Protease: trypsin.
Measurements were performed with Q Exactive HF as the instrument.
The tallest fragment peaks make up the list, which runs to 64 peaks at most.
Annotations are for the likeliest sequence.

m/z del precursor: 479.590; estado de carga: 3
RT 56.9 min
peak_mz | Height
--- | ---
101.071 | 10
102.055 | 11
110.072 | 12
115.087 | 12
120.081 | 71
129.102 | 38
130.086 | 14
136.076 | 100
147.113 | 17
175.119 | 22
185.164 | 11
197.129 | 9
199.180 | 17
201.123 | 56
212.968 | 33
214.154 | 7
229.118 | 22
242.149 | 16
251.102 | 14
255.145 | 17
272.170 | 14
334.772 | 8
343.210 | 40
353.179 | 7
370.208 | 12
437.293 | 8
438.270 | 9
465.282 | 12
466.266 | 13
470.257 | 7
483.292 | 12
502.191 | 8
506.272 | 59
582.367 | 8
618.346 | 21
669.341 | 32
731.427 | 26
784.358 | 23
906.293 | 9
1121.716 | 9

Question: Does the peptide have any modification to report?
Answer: None.

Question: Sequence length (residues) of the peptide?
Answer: 13 residues.

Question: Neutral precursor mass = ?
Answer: The calculation (m/z − 1.00728) × 3 returns 1435.748 Da.

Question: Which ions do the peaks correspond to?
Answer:
  136.08 imm Y
  506.27 y4
  343.21 y3
  669.34 y5
  784.36 y6
  175.12 y1
  255.15 y2-NH3
  242.15 b2
  272.17 y2
  466.27 b5-NH3
  465.28 b5-H2O
  370.21 b4
  483.29 b5
  101.07 a1
  582.37 b6
  353.18 b4-NH3
  214.15 a2

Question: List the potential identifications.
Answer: QLAGLVADYYAPR (99%)

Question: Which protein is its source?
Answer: Alpha-N-acetylglucosaminidase (NAGLU, G3MXZ7), residues 662 to 674.

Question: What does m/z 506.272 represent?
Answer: m/z 506.272 represents y4, namely the last 4 residues (YAPR), charge 1+.

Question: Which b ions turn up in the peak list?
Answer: b2, b4, b5 and b6.

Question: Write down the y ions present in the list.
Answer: y1, y2, y3, y4, y5 and y6.